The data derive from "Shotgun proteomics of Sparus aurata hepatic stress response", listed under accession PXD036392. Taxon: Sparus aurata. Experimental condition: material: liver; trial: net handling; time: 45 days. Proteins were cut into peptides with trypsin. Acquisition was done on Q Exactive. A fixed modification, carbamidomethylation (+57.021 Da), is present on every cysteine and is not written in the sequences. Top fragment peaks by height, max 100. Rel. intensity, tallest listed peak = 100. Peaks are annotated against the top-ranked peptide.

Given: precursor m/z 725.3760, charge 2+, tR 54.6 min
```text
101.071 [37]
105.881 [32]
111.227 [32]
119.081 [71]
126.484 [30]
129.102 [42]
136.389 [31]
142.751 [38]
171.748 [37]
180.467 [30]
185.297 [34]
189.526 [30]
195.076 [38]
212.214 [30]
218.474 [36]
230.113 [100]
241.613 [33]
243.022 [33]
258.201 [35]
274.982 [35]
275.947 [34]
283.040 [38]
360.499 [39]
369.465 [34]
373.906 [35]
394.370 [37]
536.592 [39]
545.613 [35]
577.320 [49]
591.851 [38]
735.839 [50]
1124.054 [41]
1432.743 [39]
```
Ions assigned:
  101.071 imm(Q)
  129.102 y(1)-H2O
  230.113 b(2)
  577.320 y(5)
Ranked matches:
- TQATQTLETTLDK | 0.60
- anything else | 0.40